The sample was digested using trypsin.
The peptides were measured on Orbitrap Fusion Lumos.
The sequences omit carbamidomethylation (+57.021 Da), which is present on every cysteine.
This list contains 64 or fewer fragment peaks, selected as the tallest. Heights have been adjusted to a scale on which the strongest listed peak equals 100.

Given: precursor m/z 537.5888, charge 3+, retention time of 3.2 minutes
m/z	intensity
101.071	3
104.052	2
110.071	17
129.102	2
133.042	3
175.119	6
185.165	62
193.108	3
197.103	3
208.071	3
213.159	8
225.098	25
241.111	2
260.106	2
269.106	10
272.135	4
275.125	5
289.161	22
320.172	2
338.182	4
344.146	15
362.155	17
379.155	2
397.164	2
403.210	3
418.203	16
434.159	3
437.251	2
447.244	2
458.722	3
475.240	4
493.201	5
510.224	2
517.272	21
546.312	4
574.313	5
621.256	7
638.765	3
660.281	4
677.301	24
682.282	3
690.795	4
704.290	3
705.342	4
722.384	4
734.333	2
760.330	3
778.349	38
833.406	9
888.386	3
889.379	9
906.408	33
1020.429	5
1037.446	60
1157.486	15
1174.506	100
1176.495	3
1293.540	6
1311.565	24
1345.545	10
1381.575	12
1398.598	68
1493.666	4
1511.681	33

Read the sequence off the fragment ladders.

In neutral form, the 3+ precursor at m/z 537.5888 has a mass of 1609.745 Da.

y ladder, starting at 19.018 for water plus a proton, read from the C-terminus:
y1 175.119: +156.101 = R
y2 289.161: +114.042 = N
y3 418.203: +129.042 = E
y4 517.272: +99.069 = V
y5 677.301: +160.029 = C(+57.02)
y6 778.349: +101.048 = T
y7 906.408: +128.059 = Q
y8 1037.446: +131.038 = M
y9 1174.506: +137.060 = H
y10 1311.565: +137.059 = H
y11 1398.598: +87.033 = S
y12 1511.681: +113.083 = L/I
Gap from the last y ion to MH+: 99.07 = V

From the N-terminus, the b series, with one proton (1.007) as its origin:
b2 213.159: +212.152 = perhaps L/I + V (order unknown)
b4 437.251: +224.092 = perhaps H + S (order unknown)
b5 574.313: +137.062 = H
b6 705.342: +131.029 = M
b7 833.406: +128.064 = Q

Sequence matched: VISHHMQTCVENR (theoretical mass 1609.745 Da). The masses do not tell L from I, so that choice is not read from the ladders.

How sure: 0.99
Fragment assignments:
175.119,y_1
289.161,y_2
418.203,y_3
517.272,y_4
677.301,y_5
778.349,y_6
906.408,y_7
1037.446,y_8
1174.506,y_9
1311.565,y_10
1398.598,y_11
1511.681,y_12
213.159,b_2
437.251,b_4
574.313,b_5
705.342,b_6
833.406,b_7
272.135,y_2-NH3
660.281,y_5-NH3
889.379,y_7-NH3
1020.429,y_8-NH3
510.224,y_8-H2O^2
1157.486,y_9-NH3
1381.575,y_11-NH3
690.795,y_11-H2O^2
1493.666,y_12-H2O
458.722,b_8-H2O^2
185.165,a_2
546.312,a_5
197.103,int(SH-CO)
225.098,int(SH)
241.111,int(HM-CO)
260.106,int(MQ)
269.106,int(HM)
275.125,int(HH)
320.172,int(ISH-H2O)
338.182,int(ISH)
344.146,int(SHH-H2O)
362.155,int(SHH)
397.164,int(HMQ)
475.240,int(ISHH)
101.071,Q immonium
104.052,M immonium
110.071,H immonium
133.042,C(cam) immonium